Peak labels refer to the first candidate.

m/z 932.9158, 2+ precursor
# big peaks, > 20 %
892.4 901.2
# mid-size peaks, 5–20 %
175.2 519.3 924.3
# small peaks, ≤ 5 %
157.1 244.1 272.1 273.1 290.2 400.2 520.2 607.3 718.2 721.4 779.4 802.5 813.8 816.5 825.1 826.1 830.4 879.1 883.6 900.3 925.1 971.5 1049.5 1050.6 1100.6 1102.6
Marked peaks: y1 +R = 175.2, y2 +D = 290.2, y5 +TSE = 607.3, y6 +N = 721.4, y8 +HI = 971.5, b14-H2O 2+ = 779.4
Peptide: RDAM[Oxidation]FAGEHINTSEDR - probable
Formula: C75H117N25O29S
Theoretical neutral mass: 1863.8170 Da
Precursor error: +0.0 ppm
Intensity explained: 11%
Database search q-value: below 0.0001
From protein: Glucose-6-phosphate isomerase (pgi, A0R3N9)
Location: 77-92
Observed mass: 1863.817 Da

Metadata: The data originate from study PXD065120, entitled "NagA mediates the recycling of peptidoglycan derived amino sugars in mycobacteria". Sample organism: Mycolicibacterium smegmatis. Sample details: material: whole cells; medium: Middlebrook 7H9; time: mid-exponential phase (OD600 0.8); genotype: wild type. Peptides were produced with trypsin as the protease. The spectra were recorded on Orbitrap Fusion. The fragment scans are low resolution (about ±0.5 m/z).